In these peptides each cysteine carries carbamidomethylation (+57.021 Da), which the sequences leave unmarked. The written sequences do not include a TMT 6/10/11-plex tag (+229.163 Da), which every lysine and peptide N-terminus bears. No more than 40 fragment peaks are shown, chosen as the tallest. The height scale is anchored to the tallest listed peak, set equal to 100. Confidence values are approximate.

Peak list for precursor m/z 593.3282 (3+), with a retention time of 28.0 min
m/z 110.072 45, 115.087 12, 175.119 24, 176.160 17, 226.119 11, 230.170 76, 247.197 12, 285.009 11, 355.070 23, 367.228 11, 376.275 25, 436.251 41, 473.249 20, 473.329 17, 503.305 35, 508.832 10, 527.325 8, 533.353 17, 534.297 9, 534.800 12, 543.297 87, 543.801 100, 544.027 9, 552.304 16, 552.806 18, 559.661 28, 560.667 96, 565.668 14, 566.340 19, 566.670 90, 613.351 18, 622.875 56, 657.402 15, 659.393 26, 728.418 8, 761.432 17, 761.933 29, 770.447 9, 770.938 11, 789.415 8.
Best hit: HS[+79.9663]PMKPGEK - firm, 99%
Molecular formula: C67[13C]12H132N16[15N]3O22PS; Theoretical neutral mass: 1776.9566 Da; Mass error: +3.5 ppm; Explained intensity: 35%; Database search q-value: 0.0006; Source protein: DNA ligase 3 (Lig3, P97386); Location: 905-913; Taxon: Mus musculus
Explained peaks: 560.667 [precursor-H3PO4(3+)] | 230.170 [cleaved tag] | 622.875 [y7(2+)] | 110.072 [immonium H] | 436.251 [b2-H3PO4] | 659.393 [y4] | 376.275 [y1] | 367.228 [b1] | 508.832 [y5(2+)]

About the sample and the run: Sample species: Mus musculus. Experimental condition: material: liver; extract: phosphopeptides (IMAC enrichment). The peptides result from digestion with trypsin. Instrument: Q Exactive Plus (fragmentation by HCD).